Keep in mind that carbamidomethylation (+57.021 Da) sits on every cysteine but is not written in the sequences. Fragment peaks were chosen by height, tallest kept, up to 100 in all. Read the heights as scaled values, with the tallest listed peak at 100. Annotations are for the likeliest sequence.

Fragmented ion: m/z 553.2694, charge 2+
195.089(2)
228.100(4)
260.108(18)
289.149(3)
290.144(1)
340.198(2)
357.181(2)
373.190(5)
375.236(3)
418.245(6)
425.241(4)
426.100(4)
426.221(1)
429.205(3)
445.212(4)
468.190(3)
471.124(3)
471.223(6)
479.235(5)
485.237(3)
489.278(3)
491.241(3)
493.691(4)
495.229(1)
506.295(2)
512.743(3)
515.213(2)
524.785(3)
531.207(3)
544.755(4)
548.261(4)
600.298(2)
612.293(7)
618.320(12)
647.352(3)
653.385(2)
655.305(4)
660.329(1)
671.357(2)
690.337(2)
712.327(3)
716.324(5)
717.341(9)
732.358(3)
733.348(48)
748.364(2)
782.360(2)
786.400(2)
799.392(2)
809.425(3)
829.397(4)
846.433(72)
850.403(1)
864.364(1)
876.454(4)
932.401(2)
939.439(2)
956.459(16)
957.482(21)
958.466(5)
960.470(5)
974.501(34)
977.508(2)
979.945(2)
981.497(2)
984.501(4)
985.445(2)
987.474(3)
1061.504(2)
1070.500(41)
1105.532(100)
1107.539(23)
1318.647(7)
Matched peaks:
* 260.108 = b2
* 290.144 = y2
* 373.190 = b3
* 418.245 = y3
* 479.235 = y8-NH3^2
* 489.278 = y4
* 544.755 = precursor-NH3^2
* 618.320 = y5
* 716.324 = y6-NH3
* 733.348 = y6
* 829.397 = y7-NH3
* 846.433 = y7
* 974.501 = y8
* 1105.532 = precursor
Sequence: MQLDEAKDR
Estimated confidence: confident, 99%
Modified residues: none; Formula: C44H76N14O17S; Calculated mass: 1104.5234 Da; Backbone bonds with an ion: 7 of 8; Protein's organism: Flavobacterium johnsoniae; Observed mass: 1104.524 Da

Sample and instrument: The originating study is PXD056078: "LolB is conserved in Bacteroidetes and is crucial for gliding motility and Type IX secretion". The sample derives from Flavobacterium johnsoniae. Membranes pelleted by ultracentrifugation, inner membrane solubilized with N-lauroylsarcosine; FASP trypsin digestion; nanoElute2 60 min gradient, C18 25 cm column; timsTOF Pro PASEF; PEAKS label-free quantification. The sample was digested using trypsin. Source instrument: timsTOF Pro.